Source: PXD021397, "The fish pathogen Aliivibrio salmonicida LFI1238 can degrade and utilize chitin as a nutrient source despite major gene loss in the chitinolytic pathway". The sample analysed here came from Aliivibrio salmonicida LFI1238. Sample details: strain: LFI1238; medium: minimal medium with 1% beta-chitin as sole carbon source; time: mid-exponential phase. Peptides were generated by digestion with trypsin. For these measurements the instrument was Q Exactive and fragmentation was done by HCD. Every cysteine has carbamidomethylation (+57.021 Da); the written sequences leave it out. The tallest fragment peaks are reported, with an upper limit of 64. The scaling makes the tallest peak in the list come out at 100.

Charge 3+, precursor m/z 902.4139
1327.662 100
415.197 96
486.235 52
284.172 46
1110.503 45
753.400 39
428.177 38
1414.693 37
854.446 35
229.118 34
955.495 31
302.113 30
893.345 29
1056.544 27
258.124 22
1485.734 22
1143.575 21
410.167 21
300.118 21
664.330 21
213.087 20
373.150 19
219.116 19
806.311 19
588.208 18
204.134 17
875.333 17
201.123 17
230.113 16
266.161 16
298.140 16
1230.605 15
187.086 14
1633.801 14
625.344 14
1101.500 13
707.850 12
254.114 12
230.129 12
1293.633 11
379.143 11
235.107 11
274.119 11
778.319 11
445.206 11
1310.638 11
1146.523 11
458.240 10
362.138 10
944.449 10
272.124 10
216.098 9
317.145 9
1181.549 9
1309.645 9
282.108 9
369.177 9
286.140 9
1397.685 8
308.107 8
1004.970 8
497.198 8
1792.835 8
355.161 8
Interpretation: IDWAPDSQCFASPSSTTTGANNIHK, probability 99%
PTMs: only the fixed ones
Calculated mass: 2704.2187 Da
Error: +0.4 ppm
Explained intensity: 76%
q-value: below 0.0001
From protein: Lipoprotein (VSAL_p840_39, B6ET10)
Residues: 97-121
Taxon: Aliivibrio salmonicida
Observed mass: 2704.220 Da
Explained peaks:
| m/z | ion |
|---|---|
| 201.123 | a2 |
| 213.087 | internal PD |
| 216.098 | internal SQ |
| 229.118 | b2 |
| 230.113 | internal TGA |
| 230.129 | internal WA-CO |
| 254.114 | internal SPS-H2O |
| 258.124 | internal WA |
| 266.161 | y2-H2O |
| 272.124 | internal SPS |
| 274.119 | internal DW-CO |
| 282.108 | internal PDS-H2O |
| 284.172 | y2 |
| 300.118 | internal PDS |
| 302.113 | internal DW |
| 308.107 | internal CF |
| 373.150 | internal DWA |
| 379.143 | internal CFA |
| 415.197 | b3 |
| 428.177 | internal PDSQ |
| 458.240 | a4 |
| 486.235 | b4 |
| 588.208 | internal PDSQC |
| 625.344 | y5 |
| 664.330 | y13^2 |
| 707.850 | y14^2 |
| 753.400 | y7 |
| 854.446 | y8 |
| 955.495 | y9 |
| 1056.544 | y10 |
| 1101.500 | y21-H2O^2 |
| 1110.503 | y21^2 |
| 1143.575 | y11 |
| 1230.605 | y12 |
| 1309.645 | y13-H2O |
| 1310.638 | y13-NH3 |
| 1327.662 | y13 |
| 1414.693 | y14 |
| 1485.734 | y15 |
| 1792.835 | y17 |